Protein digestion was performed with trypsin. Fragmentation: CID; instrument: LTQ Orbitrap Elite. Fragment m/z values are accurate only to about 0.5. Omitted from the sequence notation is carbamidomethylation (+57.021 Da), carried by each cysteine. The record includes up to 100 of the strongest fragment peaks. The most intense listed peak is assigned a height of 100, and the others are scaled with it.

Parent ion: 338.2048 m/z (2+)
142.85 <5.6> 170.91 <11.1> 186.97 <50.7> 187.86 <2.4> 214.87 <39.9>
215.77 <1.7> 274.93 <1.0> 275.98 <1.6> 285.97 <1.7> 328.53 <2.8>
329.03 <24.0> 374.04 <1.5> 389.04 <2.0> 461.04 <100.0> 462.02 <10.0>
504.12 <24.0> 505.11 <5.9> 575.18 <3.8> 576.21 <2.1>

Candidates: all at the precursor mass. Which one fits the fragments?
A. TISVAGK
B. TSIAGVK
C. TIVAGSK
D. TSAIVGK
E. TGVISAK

Best fit: A

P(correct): 85%
Annotated peaks: 461.04 -> y5 | 186.97 -> a2 | 214.87 -> b2 | 329.03 -> precursor-H2O++ | 462.02 -> y5 isotope | 274.93 -> y3